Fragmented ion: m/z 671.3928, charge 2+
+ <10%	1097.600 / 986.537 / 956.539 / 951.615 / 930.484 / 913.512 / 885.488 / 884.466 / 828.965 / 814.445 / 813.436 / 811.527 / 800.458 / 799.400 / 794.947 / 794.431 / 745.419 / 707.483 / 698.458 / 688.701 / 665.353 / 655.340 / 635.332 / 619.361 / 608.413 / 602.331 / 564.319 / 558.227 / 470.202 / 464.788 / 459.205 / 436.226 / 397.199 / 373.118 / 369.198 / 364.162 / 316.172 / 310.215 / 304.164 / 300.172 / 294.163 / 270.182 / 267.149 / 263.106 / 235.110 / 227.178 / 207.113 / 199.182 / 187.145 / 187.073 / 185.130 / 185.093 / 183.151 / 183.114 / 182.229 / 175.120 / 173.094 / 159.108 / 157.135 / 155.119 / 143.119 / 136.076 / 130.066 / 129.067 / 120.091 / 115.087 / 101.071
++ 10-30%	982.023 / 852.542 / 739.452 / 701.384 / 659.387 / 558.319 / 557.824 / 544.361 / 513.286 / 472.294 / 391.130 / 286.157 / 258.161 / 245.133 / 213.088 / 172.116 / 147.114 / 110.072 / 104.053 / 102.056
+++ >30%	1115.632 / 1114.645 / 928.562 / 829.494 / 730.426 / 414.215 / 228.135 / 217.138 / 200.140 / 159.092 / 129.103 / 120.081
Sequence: NLWVVADQLRK, probability 90%
Molecular formula: C61H100N18O16
Theoretical neutral mass: 1340.7565 Da
Precursor mass error: +10.9 ppm
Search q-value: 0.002
Protein match: Aspartate-semialdehyde dehydrogenase (asd, A0A1M6B6U7)
Location: 305-315
Residues whose order the peaks leave open: N1-L2, Q8-R10
Matched peaks: 829.494 = y7, 928.562 = y8, 200.140 = a2, 1114.645 = y9, 159.092 = imm W, 414.215 = b3, 730.426 = y6, 129.103 = y1-H2O, 228.135 = b2, 557.824 = y9(2+), 659.387 = y5, 544.361 = y4, 513.286 = b4, 258.161 = internal-WV-CO, 147.114 = y1, 286.157 = internal-WV, 187.073 = internal-AD, 101.071 = imm Q, 300.172 = internal-LW, 464.788 = y8(2+), 270.182 = internal-VVA

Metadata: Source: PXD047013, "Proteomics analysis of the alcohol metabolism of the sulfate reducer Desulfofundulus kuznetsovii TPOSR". Organism(s): Desulfofundulus sp. TPOSR. Recorded for this sample: strain: TPOSR (DSM 110707); genome: GCF_011393055.1; material: cells; treatment: lactate (20 mM) as electron donor; time: mid-exponential phase. The peptides result from digestion with trypsin. The fragmentation method was HCD, and the measurements were made on Orbitrap Exploris 480.